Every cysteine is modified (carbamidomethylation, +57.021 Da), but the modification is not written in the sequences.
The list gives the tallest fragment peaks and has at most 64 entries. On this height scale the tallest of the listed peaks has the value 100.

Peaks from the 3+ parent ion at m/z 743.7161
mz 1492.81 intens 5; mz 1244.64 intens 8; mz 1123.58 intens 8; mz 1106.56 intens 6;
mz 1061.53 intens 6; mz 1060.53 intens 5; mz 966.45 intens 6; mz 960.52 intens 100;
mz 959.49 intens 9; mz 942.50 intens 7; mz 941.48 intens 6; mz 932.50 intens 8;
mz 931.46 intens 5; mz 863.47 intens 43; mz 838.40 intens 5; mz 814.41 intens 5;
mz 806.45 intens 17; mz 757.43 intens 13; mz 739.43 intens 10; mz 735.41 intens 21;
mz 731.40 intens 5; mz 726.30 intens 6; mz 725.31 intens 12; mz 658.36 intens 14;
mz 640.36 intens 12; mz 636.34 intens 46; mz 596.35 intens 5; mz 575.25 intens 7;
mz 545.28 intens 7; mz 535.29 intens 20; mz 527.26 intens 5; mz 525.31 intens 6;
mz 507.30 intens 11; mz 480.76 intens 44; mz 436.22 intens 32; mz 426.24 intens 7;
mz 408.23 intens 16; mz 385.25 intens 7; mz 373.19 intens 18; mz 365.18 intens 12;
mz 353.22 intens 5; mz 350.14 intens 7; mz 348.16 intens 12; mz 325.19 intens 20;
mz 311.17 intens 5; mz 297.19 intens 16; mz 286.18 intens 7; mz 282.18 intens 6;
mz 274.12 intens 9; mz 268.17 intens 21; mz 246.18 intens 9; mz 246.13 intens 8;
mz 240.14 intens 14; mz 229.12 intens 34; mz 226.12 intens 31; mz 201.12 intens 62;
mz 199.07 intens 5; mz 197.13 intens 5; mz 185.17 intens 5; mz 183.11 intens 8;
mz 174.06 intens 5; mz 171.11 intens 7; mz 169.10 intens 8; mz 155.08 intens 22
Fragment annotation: 960.52 (y9), 201.12 (internal VT), 636.34 (y5), 480.76 (y9++), 863.47 (y8), 436.22 (y3), 226.12 (internal PGA), 155.08 (b2-H2O), 268.17 (b3-H2O), 735.41 (y6), 535.29 (y4), 325.19 (internal PGAV), 373.19 (internal LVC), 806.45 (y7), 658.36 (b6), 757.43 (b7), 640.36 (b6-H2O), 348.16 (y2-NH3), 365.18 (y2), 739.43 (b7-H2O), 959.49 (b9), 274.12 (internal CL), 183.11 (internal VT-H2O), 1123.58 (y10), 246.13 (internal CL-CO), 286.18 (b3), 942.50 (y9-H2O), 426.24 (internal PGAVT), 385.25 (b4), 350.14 (internal SDF), 171.11 (internal AV), 545.28 (b5), 525.31 (internal PGAVTV), 941.48 (b9-H2O), 1106.56 (b10), 527.26 (b5-H2O)
Candidate: ATLVCLVSDFYPGAVTVAW(diox)K
Match confidence: high
PTMs: dioxidation on W19 | Calculated monoisotopic mass: 2228.1187 Da | Intensity explained: 75% | Bonds covered: 15 of 19 | Precursor neutral mass: 2228.126 Da | Order not shown by the fragments: A1-L3, S8-D9, W19-K20

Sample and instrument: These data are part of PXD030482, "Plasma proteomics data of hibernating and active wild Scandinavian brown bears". The sample analysed here came from Ursus arctos arctos. Recorded for this sample: material: blood plasma (EDTA); extract: 50K MWCO filter permeate. The digesting enzyme was trypsin. The instrument in this experiment was Q Exactive HF; ions were fragmented by HCD.